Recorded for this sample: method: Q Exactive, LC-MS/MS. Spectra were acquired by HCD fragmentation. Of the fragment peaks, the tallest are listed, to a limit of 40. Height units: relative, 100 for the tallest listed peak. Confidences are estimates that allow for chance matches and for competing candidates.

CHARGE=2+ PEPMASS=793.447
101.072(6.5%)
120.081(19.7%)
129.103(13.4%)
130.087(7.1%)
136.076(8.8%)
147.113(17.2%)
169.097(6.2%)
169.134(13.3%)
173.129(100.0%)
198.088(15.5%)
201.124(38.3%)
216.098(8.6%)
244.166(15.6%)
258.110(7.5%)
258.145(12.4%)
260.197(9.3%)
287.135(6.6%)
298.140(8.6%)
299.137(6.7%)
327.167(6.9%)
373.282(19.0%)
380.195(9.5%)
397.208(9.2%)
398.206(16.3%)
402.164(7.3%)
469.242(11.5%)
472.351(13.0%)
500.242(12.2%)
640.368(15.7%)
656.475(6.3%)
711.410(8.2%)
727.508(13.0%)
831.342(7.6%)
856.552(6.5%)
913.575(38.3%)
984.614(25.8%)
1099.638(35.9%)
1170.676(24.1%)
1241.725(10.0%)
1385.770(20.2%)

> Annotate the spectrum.
147.113 (y1+ +K) | 260.197 (y2+ +L) | 373.282 (y3+ +L) | 472.351 (y4+ +V) | 656.475 (y6+ +AL) | 727.508 (y7+ +A) | 856.552 (y8+ +E) | 913.575 (y9+ +G) | 984.614 (y10+ +A) | 1099.638 (y11+ +D) | 1170.676 (y12+ +A) | 1241.725 (y13+ +A) | 1385.770 (y15+ +GS) | 201.124 (b2+ +TV) | 258.145 (b3+ +G) | 129.103 (y1-H2O+) | 130.087 (y1-NH3+) | 327.167 (b4-H2O+) | 398.206 (b5-H2O+) | 469.242 (b6-H2O+) | 173.129 (a2+) | 198.088 (internal-GSA-H2O) | 216.098 (internal-GSA) | 258.110 (internal-AAD) | 287.135 (internal-GSAA)

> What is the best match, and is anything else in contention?
TVGSAADAGEAALVLLK
Probability correct: 99%